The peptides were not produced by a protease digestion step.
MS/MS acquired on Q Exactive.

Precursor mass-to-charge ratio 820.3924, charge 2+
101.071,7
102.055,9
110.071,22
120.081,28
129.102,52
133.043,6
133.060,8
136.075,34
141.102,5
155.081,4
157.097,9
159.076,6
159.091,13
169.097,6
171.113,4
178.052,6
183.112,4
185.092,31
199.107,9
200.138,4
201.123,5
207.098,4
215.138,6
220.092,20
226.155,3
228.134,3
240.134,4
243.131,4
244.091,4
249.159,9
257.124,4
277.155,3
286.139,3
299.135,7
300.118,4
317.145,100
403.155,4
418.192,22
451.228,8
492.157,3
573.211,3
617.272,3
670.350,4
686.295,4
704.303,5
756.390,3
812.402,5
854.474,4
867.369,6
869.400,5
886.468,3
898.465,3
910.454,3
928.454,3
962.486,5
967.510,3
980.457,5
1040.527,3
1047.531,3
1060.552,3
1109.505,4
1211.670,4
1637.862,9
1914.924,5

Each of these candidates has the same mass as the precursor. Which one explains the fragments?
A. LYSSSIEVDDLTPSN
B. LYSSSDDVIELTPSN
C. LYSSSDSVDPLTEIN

B; LYSSSDDVIELTPSN. A count of matched b and y ions gives 6 for A, 8 for B and 2 for C.

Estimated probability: 99%
Labelled peaks: 133.06 = y1, 220.09 = y2, 317.15 = y3, 418.19 = y4, 277.16 = b2, 867.37 = b8, 980.46 = b9, 1109.51 = b10, 299.14 = y3-18, 300.12 = y3-17, 249.16 = a2, 286.14 = internal TPS, 102.06 = imm(E), 136.08 = imm(Y)